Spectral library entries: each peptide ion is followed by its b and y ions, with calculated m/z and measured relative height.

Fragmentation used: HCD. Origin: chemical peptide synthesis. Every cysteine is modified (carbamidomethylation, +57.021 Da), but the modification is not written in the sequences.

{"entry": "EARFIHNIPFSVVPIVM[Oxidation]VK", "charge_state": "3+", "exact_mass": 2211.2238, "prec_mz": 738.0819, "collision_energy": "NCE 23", "msms": [[147.113, 49, "y1"], [351.715, 24, "y6(2+)"], [377.703, 17, "b6(2+)"], [434.725, 414, "b7(2+)"], [491.267, 1000, "b8(2+)"], [539.793, 25, "b9(2+)"], [613.327, 86, "b10(2+)"], [616.360, 657, "y11(2+)"], [617.341, 82, "b5"], [656.844, 85, "b11(2+)"], [702.422, 462, "y6"], [706.378, 138, "b12(2+)"], [754.399, 61, "b6"], [755.912, 406, "b13(2+)"], [801.490, 152, "y7"], [900.559, 53, "y8"], [981.526, 459, "b8"], [987.591, 127, "y9"], [1134.659, 26, "y10"], [1231.712, 415, "y11"]]}

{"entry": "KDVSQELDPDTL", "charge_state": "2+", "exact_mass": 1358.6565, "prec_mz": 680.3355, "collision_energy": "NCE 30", "msms": [[132.102, 93, "y1"], [233.150, 340, "y2"], [244.129, 31, "b2"], [343.198, 115, "b3"], [348.177, 15, "y3"], [430.230, 36, "b4"], [445.229, 414, "y4"], [458.225, 40, "b8(2+)"], [506.751, 7, "b9(2+)"], [558.288, 91, "b5"], [560.256, 86, "y5"], [614.788, 116, "b11(2+)"], [673.340, 11, "y6"], [687.331, 149, "b6"], [800.415, 234, "b7"], [802.383, 20, "y7"], [915.442, 1000, "b8"], [1012.495, 12, "b9"], [1127.521, 246, "b10"], [1228.569, 55, "b11"]]}

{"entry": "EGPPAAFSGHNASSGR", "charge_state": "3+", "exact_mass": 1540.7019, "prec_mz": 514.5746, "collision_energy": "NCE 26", "msms": [[175.119, 3, "y1"], [187.071, 22, "b2"], [232.140, 5, "y2"], [284.124, 12, "b3"], [319.172, 14, "y3"], [364.675, 49, "y7(2+)"], [393.186, 65, "y8(2+)"], [406.204, 118, "y4"], [436.702, 226, "y9(2+)"], [452.214, 10, "b5"], [477.242, 54, "y5"], [510.236, 399, "y10(2+)"], [523.251, 3, "b6"], [545.755, 783, "y11(2+)"], [581.273, 469, "y12(2+)"], [591.284, 95, "y6"], [612.276, 3, "b13(2+)"], [629.800, 1000, "y13(2+)"], [678.326, 137, "y14(2+)"], [706.837, 19, "y15(2+)"], [728.343, 25, "y7"], [785.365, 40, "y8"], [872.397, 52, "y9"], [1019.465, 20, "y10"], [1090.502, 10, "y11"], [1161.540, 4, "y12"]]}

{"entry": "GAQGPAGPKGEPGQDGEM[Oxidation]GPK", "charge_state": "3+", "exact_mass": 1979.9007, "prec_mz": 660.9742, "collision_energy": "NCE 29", "msms": [[129.066, 120, "b2"], [244.166, 23, "y2"], [257.124, 127, "b3"], [301.187, 58, "y3"], [314.146, 170, "b4"], [448.222, 50, "y4"], [516.227, 512, "y10(2+)"], [524.265, 27, "b12(2+)"], [552.775, 27, "b13(2+)"], [616.805, 33, "b14(2+)"], [634.286, 155, "y6"], [721.833, 96, "y14(2+)"], [749.313, 187, "y7"], [750.343, 196, "y15(2+)"], [785.862, 94, "y16(2+)"], [834.388, 729, "y17(2+)"], [862.899, 1000, "y18(2+)"], [877.372, 59, "y8"], [926.928, 58, "y19(2+)"], [934.393, 103, "y9"], [950.469, 272, "b11"], [1031.446, 209, "y10"], [1217.510, 35, "y12"]]}

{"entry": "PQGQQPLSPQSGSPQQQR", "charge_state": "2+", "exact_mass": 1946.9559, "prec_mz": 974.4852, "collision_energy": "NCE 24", "msms": [[175.119, 109, "y1"], [226.119, 174, "b2"], [283.140, 65, "b3"], [303.178, 68, "y2"], [411.199, 262, "b4"], [431.236, 87, "y3"], [539.257, 831, "b5"], [636.310, 35, "b6"], [656.347, 369, "y5"], [705.360, 66, "y13(2+)"], [743.379, 49, "y6"], [749.394, 316, "b7"], [800.401, 164, "y7"], [836.426, 528, "b8"], [861.930, 169, "y16(2+)"], [887.433, 154, "y8"], [925.959, 51, "y17(2+)"], [1061.537, 66, "b10"], [1112.544, 1000, "y10"], [1148.569, 47, "b11"], [1199.576, 415, "y11"], [1292.623, 126, "b13"], [1312.660, 57, "y12"], [1409.713, 950, "y13"], [1537.772, 119, "y14"], [1722.852, 53, "y16"]]}

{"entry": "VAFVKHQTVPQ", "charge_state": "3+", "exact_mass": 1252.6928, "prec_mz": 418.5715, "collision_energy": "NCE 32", "msms": [[147.076, 424, "y1"], [171.113, 366, "b2"], [244.129, 1000, "y2"], [318.181, 129, "b3"], [343.198, 11, "y3"], [405.735, 58, "b7(2+)"], [417.250, 33, "b4"], [456.259, 116, "b8(2+)"], [468.767, 10, "y8(2+)"], [505.793, 26, "b9(2+)"], [542.301, 7, "y9(2+)"], [545.345, 7, "b5"], [554.319, 10, "b10(2+)"], [682.404, 30, "b6"], [810.462, 19, "b7"], [837.458, 5, "y7"], [911.510, 93, "b8"], [1010.578, 11, "b9"]]}

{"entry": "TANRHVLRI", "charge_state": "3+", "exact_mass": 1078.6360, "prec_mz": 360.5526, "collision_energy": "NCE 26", "msms": [[132.102, 4, "y1"], [173.092, 69, "b2"], [222.122, 5, "b4(2+)"], [250.681, 21, "y4(2+)"], [288.203, 69, "y2"], [290.651, 116, "b5(2+)"], [319.211, 32, "y5(2+)"], [340.185, 34, "b6(2+)"], [396.727, 3, "b7(2+)"], [397.261, 35, "y6(2+)"], [401.287, 261, "y3"], [443.236, 34, "b4"], [454.283, 814, "y7(2+)"], [474.778, 12, "b8(2+)"], [489.801, 1000, "y8(2+)"], [500.355, 208, "y4"], [580.295, 115, "b5"], [637.414, 45, "y5"], [679.363, 3, "b6"]]}

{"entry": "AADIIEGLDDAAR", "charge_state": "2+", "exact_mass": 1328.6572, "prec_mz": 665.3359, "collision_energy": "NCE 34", "msms": [[143.081, 151, "b2"], [175.119, 89, "y1"], [246.156, 26, "y2"], [258.108, 1000, "b3"], [317.193, 230, "y3"], [371.193, 359, "b4"], [423.701, 2, "y8(2+)"], [432.220, 203, "y4"], [480.243, 6, "y9(2+)"], [484.277, 42, "b5"], [547.247, 127, "y5"], [613.319, 12, "b6"], [660.331, 82, "y6"], [670.341, 10, "b7"], [717.353, 693, "y7"], [846.395, 824, "y8"], [959.479, 671, "y9"], [1072.563, 61, "y10"], [1187.590, 65, "y11"], [1258.627, 2, "y12"]]}

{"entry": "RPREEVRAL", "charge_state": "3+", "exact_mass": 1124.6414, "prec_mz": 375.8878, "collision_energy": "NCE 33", "msms": [[132.102, 166, "y1"], [203.139, 85, "y2"], [205.635, 102, "b3(2+)"], [254.161, 214, "b2"], [270.156, 64, "b4(2+)"], [334.677, 352, "b5(2+)"], [359.240, 161, "y3"], [384.212, 208, "b6(2+)"], [436.751, 62, "y7(2+)"], [458.309, 411, "y4"], [462.262, 16, "b7(2+)"], [485.277, 1000, "y8(2+)"], [587.351, 194, "y5"], [716.394, 188, "y6"], [767.416, 24, "b6"]]}

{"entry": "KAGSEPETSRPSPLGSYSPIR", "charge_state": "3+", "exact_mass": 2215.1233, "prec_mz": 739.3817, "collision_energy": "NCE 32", "msms": [[175.119, 153, "y1"], [200.139, 98, "b2"], [257.161, 31, "b3"], [288.203, 5, "y2"], [344.193, 27, "b4"], [385.256, 26, "y3"], [472.288, 18, "y4"], [473.235, 139, "b5"], [495.274, 27, "y9(2+)"], [522.259, 63, "b10(2+)"], [587.317, 12, "y11(2+)"], [614.302, 8, "b12(2+)"], [635.351, 20, "y5"], [665.367, 17, "y12(2+)"], [699.331, 26, "b7"], [708.883, 31, "y13(2+)"], [719.370, 18, "b14(2+)"], [722.383, 20, "y6"], [747.881, 14, "b15(2+)"], [759.407, 122, "y14(2+)"], [779.405, 60, "y7"], [791.397, 12, "b16(2+)"], [800.378, 6, "b8"], [823.928, 34, "y15(2+)"], [872.455, 1000, "y16(2+)"], [887.411, 7, "b9"], [892.489, 11, "y8"], [916.445, 40, "b18(2+)"], [936.976, 120, "y17(2+)"], [964.971, 5, "b19(2+)"], [980.492, 111, "y18(2+)"], [989.541, 167, "y9"], [1009.003, 662, "y19(2+)"], [1021.513, 19, "b20(2+)"], [1043.512, 7, "b10"], [1044.521, 773, "y20(2+)"], [1076.573, 8, "y10"], [1173.626, 106, "y11"]]}

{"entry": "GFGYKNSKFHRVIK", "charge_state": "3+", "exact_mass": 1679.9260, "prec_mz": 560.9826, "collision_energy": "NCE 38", "msms": [[147.113, 624, "y1"], [205.097, 797, "b2"], [260.197, 191, "y2"], [262.119, 467, "b3"], [277.142, 127, "b5(2+)"], [326.716, 196, "y5(2+)"], [359.265, 75, "y3"], [400.250, 209, "y6(2+)"], [425.182, 27, "b4"], [464.298, 59, "y7(2+)"], [515.366, 416, "y4"], [553.277, 25, "b5"], [564.835, 498, "y9(2+)"], [628.883, 600, "y10(2+)"], [652.425, 1000, "y5"], [661.841, 114, "b11(2+)"], [667.320, 67, "b6"], [710.415, 185, "y11(2+)"], [738.925, 801, "y12(2+)"], [767.917, 29, "b13(2+)"], [799.494, 928, "y6"], [927.589, 188, "y7"], [1014.621, 316, "y8"], [1128.664, 411, "y9"], [1256.759, 56, "y10"]]}

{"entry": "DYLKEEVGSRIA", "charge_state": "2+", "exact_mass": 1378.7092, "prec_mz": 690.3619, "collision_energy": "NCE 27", "msms": [[203.139, 15, "y2"], [279.098, 556, "b2"], [359.240, 28, "y3"], [392.182, 186, "b3"], [446.272, 63, "y4"], [494.775, 578, "y9(2+)"], [503.294, 415, "y5"], [520.277, 46, "b4"], [551.317, 470, "y10(2+)"], [589.296, 291, "b10(2+)"], [602.362, 302, "y6"], [632.848, 361, "y11(2+)"], [645.838, 296, "b11(2+)"], [649.319, 175, "b5"], [731.405, 475, "y7"], [778.362, 115, "b6"], [860.447, 1000, "y8"], [877.430, 82, "b7"], [934.452, 15, "b8"], [988.542, 478, "y9"], [1101.626, 99, "y10"], [1177.585, 10, "b10"]]}

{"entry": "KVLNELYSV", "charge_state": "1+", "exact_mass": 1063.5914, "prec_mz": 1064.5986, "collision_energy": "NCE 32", "msms": [[205.118, 41, "y2"], [228.171, 65, "b2"], [341.255, 266, "b3"], [368.182, 51, "y3"], [455.298, 156, "b4"], [584.340, 601, "b5"], [697.424, 1000, "b6"], [837.435, 30, "y7"], [860.488, 762, "b7"], [947.520, 290, "b8"]]}

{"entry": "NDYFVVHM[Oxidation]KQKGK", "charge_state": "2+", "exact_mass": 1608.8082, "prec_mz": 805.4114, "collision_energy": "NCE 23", "msms": [[147.113, 211, "y1"], [204.134, 170, "y2"], [230.077, 108, "b2"], [332.229, 127, "y3"], [393.140, 256, "b3"], [535.811, 149, "y9(2+)"], [540.209, 146, "b4"], [609.345, 163, "y10(2+)"], [639.277, 241, "b5"], [690.876, 1000, "y11(2+)"], [703.848, 653, "b11(2+)"], [732.359, 242, "b12(2+)"], [748.390, 203, "y12(2+)"], [872.477, 367, "y7"], [971.545, 220, "y8"], [1070.614, 171, "y9"], [1150.535, 150, "b9"]]}